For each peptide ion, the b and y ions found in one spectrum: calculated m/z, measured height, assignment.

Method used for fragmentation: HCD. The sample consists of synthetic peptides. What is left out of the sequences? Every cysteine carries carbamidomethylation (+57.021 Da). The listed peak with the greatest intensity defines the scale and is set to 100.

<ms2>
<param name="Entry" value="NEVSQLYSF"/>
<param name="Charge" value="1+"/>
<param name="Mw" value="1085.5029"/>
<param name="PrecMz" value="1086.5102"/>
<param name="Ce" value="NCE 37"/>
<mass_to_charge>166.086 244.093 253.118 343.161 430.193 558.252 671.336</mass_to_charge>
<abundance>3 100 9 57 9 3 2</abundance>
<ann>"y1" "b2" "y2" "b3" "b4" "b5" "b6"</ann>
</ms2>

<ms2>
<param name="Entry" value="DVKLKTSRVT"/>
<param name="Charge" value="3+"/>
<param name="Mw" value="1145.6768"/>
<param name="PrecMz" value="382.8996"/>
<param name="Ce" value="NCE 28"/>
<mass_to_charge>120.066 215.103 282.161 343.216 346.208 375.235 402.751 456.282 462.267 464.782 466.798 514.317 516.332 563.315 584.377 691.410 804.494</mass_to_charge>
<abundance>11 7 8 7 6 4 13 12 36 4 100 2 12 41 4 14 7</abundance>
<ann>"y1" "b2" "y5^2" "b6^2" "y6^2" "y3" "y7^2" "b4" "y4" "b8^2" "y8^2" "b9^2" "y9^2" "y5" "b5" "y6" "y7"</ann>
</ms2>

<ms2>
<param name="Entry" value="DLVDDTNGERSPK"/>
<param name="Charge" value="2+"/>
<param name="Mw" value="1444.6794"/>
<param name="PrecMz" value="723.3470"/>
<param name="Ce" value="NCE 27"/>
<mass_to_charge>229.118 244.166 328.187 331.198 443.214 444.730 487.299 502.244 558.241 559.757 609.291 616.341 659.288 665.833 673.363 787.406 830.353 888.453 959.395 1003.480 1115.496 1118.507 1202.528 1217.576</mass_to_charge>
<abundance>100 26 24 9 9 21 24 53 14 30 91 3 9 82 16 23 4 48 3 26 9 71 17 21</abundance>
<ann>"b2" "y2" "b3" "y3" "b4" "y8^2" "y4" "y9^2" "b5" "y10^2" "y11^2" "y5" "b6" "y12^2" "y6" "y7" "b8" "y8" "b9" "y9" "b10" "y10" "b11" "y11"</ann>
</ms2>

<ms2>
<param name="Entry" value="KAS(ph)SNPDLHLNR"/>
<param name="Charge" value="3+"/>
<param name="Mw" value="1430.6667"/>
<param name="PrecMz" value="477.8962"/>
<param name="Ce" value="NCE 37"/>
<mass_to_charge>175.119 200.139 270.156 289.162 326.698 402.246 432.738 489.759 539.305 568.213 652.389 767.416 780.292 864.469</mass_to_charge>
<abundance>49 14 60 27 21 100 32 4 77 16 52 26 6 40</abundance>
<ann>"y1" "b2" "y4^2" "y2" "y5^2" "y3" "y7^2" "y8^2" "y4" "b5" "y5" "y6" "b7" "y7"</ann>
</ms2>

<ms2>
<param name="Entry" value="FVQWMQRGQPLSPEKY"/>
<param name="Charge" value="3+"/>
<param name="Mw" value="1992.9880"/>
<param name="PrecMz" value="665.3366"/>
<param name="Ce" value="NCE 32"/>
<mass_to_charge>182.081 247.144 268.639 310.176 375.203 417.224 439.219 517.255 536.271 561.282 581.285 587.814 623.304 629.811 651.844 692.323 717.364 736.388 810.404 833.440 842.917 874.433 923.967 976.482 1018.520 1033.504 1161.562 1433.721</mass_to_charge>
<abundance>11 75 3 86 57 16 8 2 100 8 5 6 50 2 15 2 41 7 68 55 1 54 6 2 4 3 14 2</abundance>
<ann>"y1" "b2" "y4^2" "y2" "b3" "y7^2" "y3" "b8^2" "y4" "b4" "b9^2" "y10^2" "y5" "b10^2" "y11^2" "b5" "y12^2" "y6" "y13^2" "y7" "b14^2" "y14^2" "y15^2" "b7" "y9" "b8" "b9" "y12"</ann>
</ms2>

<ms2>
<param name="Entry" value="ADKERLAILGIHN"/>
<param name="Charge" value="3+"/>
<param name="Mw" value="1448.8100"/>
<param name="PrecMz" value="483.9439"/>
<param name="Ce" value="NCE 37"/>
<mass_to_charge>133.061 187.071 270.120 277.158 300.659 315.166 357.201 383.204 392.719 440.225 444.209 449.261 503.811 505.803 534.314 553.309 568.333 590.856 600.310 632.380 666.393 689.894 713.394 784.431 897.515 1067.621</mass_to_charge>
<abundance>11 15 100 1 14 1 13 6 14 29 1 8 2 2 7 24 11 1 8 8 5 5 16 22 11 28</abundance>
<ann>"y1" "b2" "y2" "y5^2" "b5^2" "b3" "b6^2" "y3" "b7^2" "y4" "b4" "b8^2" "y9^2" "b9^2" "b10^2" "y5" "y10^2" "b11^2" "b5" "y11^2" "y6" "y12^2" "b6" "b7" "b8" "b10"</ann>
</ms2>

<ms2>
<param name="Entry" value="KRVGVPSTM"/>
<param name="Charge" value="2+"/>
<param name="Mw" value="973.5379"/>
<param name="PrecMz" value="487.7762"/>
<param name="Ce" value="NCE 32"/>
<mass_to_charge>150.058 251.106 270.684 285.203 319.211 338.138 362.727 384.272 413.251 435.191 441.293 534.259 540.362 637.414 724.446 825.494 846.450</mass_to_charge>
<abundance>45 48 2 3 23 3 12 2 15 32 5 1 100 6 29 14 3</abundance>
<ann>"y1" "y2" "b5^2" "b2" "b6^2" "y3" "b7^2" "b3" "b8^2" "y4" "b4" "y5" "b5" "b6" "b7" "b8" "y8"</ann>
</ms2>

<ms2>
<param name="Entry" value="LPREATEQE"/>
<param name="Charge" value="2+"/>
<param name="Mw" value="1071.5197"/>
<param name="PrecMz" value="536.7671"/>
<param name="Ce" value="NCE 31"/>
<mass_to_charge>148.060 276.119 334.690 367.245 399.211 463.241 496.288 567.325 668.373 797.415 925.474 959.443</mass_to_charge>
<abundance>31 15 4 5 10 6 5 17 42 100 29 18</abundance>
<ann>"y1" "y2" "b6^2" "b3" "b7^2" "b8^2" "b4" "b5" "b6" "b7" "b8" "y8"</ann>
</ms2>

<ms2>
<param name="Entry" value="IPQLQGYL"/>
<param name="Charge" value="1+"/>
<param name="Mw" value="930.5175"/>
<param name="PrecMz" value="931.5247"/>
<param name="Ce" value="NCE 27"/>
<mass_to_charge>211.144 339.203 452.287 480.245 580.345 593.329 637.367 721.388 800.430 818.441</mass_to_charge>
<abundance>12 100 59 19 86 18 38 7 63 88</abundance>
<ann>"b2" "b3" "b4" "y4" "b5" "y5" "b6" "y6" "b7" "y7"</ann>
</ms2>

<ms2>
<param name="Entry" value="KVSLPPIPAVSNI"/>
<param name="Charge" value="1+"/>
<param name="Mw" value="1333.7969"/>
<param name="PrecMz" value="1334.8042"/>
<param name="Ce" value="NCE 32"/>
<mass_to_charge>428.287 525.340 600.335 622.392 713.419 735.476 810.472 832.529 903.566 907.525 1002.635 1020.609 1089.667</mass_to_charge>
<abundance>7 4 32 3 1 33 3 1 4 100 7 3 2</abundance>
<ann>"b4" "b5" "y6" "b6" "y7" "b7" "y8" "b8" "b9" "y9" "b10" "y10" "b11"</ann>
</ms2>

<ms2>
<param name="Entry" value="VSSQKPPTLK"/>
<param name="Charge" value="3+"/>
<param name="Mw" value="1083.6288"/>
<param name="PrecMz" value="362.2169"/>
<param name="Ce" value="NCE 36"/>
<mass_to_charge>147.113 187.108 260.197 278.179 314.177 361.245 406.255 449.771 458.297 555.350 683.445 825.446</mass_to_charge>
<abundance>42 7 18 2 1 8 2 1 33 100 11 5</abundance>
<ann>"y1" "b2" "y2" "y5^2" "b6^2" "y3" "y7^2" "y8^2" "y4" "y5" "y6" "b8"</ann>
</ms2>

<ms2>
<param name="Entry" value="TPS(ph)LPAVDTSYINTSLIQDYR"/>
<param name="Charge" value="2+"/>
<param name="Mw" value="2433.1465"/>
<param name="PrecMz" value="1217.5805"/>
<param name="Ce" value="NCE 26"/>
<mass_to_charge>175.119 199.108 338.182 366.106 453.209 479.190 581.268 647.280 694.352 746.348 807.436 861.375 894.468 978.489 995.516 1035.031 1109.559 1118.530 1222.643 1325.602 1385.706 1472.738 1573.786 1688.813 1955.971</mass_to_charge>
<abundance>16 11 36 8 17 30 44 18 26 18 17 21 24 100 22 26 60 17 35 10 15 14 18 34 9</abundance>
<ann>"y1" "b2" "y2" "b3" "y3" "b4" "y4" "b6" "y5" "b7" "y6" "b8" "y7" "y17^2" "y8" "y18^2" "y9" "y19^2" "y10" "b12" "y11" "y12" "y13" "y14" "y17"</ann>
</ms2>